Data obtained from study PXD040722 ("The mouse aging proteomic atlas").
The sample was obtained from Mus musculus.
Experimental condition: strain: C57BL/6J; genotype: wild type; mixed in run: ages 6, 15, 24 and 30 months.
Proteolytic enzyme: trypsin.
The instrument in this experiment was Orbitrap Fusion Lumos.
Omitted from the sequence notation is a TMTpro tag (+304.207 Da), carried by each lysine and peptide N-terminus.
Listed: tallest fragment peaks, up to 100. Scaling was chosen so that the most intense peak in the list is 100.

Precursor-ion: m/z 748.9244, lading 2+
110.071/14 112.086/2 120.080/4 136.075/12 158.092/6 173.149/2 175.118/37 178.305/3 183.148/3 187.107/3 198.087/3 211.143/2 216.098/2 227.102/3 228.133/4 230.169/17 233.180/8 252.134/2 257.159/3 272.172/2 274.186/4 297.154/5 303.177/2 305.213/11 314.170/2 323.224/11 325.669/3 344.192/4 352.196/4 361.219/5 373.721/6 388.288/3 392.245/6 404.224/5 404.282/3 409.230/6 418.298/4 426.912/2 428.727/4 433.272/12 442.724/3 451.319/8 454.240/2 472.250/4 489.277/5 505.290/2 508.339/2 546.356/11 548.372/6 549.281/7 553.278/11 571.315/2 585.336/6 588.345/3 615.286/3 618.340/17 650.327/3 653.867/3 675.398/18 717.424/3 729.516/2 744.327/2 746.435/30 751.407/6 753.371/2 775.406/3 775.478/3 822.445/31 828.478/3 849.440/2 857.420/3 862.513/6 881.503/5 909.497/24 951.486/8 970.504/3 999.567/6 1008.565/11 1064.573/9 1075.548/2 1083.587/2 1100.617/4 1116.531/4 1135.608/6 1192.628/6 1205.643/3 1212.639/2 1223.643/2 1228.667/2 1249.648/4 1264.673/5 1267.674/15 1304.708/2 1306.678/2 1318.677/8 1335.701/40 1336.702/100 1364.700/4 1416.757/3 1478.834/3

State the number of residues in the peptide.
Peptide length = 11 residues.

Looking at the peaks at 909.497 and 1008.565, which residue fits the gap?
The gap comes to 99.068. The residue that fits is valine (V), residue mass 99.068.

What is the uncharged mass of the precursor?
1495.834 Da, i.e. (m/z − 1.00728) × 2.

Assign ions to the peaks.
- immonium R-NH3, 112.086
- immonium Y, 136.075
- y1-NH3, 158.092
- y1, 175.118
- y2-NH3, 257.159
- y2, 274.186
- whole tag, 305.213
- int(ALE), 314.170
- y3-NH3, 344.192
- y3, 361.219
- b2, 433.272
- y4-NH3, 472.250
- y4, 489.277
- b3, 546.356
- y5-NH3, 571.315
- y5, 588.345
- b4, 675.398
- b5, 746.435
- y6, 751.407
- y7, 822.445
- a6, 881.503
- b6, 909.497
- y8, 951.486
- b7, 1008.565
- y9, 1064.573
- y10, 1135.608
- b9-H2O, 1205.643
- b10-H2O, 1304.708

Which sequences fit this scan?
1. GALEAYVQSVR (0.99)